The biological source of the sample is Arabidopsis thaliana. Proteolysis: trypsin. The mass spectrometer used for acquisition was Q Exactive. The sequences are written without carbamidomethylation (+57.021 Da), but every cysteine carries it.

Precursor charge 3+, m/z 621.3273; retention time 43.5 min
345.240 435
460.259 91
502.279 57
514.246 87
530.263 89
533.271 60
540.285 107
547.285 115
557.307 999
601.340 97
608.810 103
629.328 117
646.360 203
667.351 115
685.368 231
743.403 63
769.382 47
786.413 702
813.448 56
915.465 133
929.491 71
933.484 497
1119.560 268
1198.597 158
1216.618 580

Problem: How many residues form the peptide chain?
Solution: Residues: 16.

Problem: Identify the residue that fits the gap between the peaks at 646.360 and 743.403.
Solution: They sit 97.043 apart, and that matches proline (P) (residue mass 97.053).

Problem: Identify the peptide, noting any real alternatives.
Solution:
* VYVGNLPWFTQPDGLR [99%]

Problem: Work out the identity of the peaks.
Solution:
460.259	y4
533.271	b5
540.285	y5-NH3
557.307	y5
608.810	y10++
629.328	b6-NH3
646.360	b6
667.351	y6-H2O
685.368	y6
743.403	b7
769.382	y7-NH3
786.413	y7
915.465	y8-H2O
929.491	b8
933.484	y8
1119.560	y9
1198.597	y10-H2O
1216.618	y10

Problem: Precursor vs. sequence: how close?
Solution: Since the calculated m/z is 621.3247, the error works out to +4.2 ppm.

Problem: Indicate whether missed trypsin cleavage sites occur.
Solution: There are none.

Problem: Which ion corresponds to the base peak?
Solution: The peak at m/z 557.307 is assigned to y5, which represents the last 5 residues (PDGLR), charge 1+.

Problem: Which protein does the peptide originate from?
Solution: Pyruvate dehydrogenase E1 component subunit alpha (AT9943_LOCUS7, A0A7G2DRX4), residues 756 to 771 (not unique: other genes encoding it, 2).